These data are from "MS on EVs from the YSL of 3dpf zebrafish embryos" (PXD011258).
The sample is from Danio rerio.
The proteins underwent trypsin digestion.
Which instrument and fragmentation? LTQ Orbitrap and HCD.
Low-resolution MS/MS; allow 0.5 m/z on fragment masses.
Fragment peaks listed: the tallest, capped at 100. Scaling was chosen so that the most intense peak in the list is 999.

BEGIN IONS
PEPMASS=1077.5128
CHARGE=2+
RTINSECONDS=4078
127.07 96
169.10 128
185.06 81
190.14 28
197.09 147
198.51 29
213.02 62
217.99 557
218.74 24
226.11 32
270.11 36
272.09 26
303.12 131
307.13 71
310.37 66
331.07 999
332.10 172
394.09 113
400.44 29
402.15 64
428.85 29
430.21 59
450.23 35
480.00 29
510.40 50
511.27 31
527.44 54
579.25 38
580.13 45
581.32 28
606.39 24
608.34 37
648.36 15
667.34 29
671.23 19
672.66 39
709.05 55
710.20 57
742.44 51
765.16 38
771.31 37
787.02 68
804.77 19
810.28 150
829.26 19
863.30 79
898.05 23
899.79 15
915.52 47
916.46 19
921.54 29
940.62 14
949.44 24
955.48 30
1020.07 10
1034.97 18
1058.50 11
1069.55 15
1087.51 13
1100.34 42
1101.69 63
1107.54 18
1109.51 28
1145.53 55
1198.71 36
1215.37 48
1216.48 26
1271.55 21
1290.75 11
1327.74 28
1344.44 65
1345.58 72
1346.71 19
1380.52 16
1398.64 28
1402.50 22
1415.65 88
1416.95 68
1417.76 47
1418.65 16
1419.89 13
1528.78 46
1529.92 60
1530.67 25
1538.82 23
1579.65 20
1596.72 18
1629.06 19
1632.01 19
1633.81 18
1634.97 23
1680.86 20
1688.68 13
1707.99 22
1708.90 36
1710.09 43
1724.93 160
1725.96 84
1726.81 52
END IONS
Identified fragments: 307.13 [y2] | 394.09 [y3] | 580.13 [y5] | 1215.37 [y10] | 1415.65 [y12] | 1528.78 [y13] | 1724.93 [y15] | 217.99 [b2] | 331.07 [b3] | 430.21 [b4] | 1398.64 [y12-NH3] | 1327.74 [b12-NH3] | 190.14 [a2] | 303.12 [a3] | 402.15 [a4] | 810.28 [y7 or b8] | 1725.96 [y15 isotope]
Candidate: C[Carbamidomethyl]GLVPVLAENYKTEGESC[Carbamidomethyl]K
Certainty: 99%
Not ruled out: none
Calculated monoisotopic mass: 2153.0133 Da | Mass error: -1.0 ppm | Intensity explained: 46% | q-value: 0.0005 | Protein: Serotransferrin (TF, Q29443) | Protein positions: 424-442 | Taxon: Bos taurus | Stretches of unproven order: C1-G2, P5-V6, A8-E9, N10-E14, G15-E16, C18-K19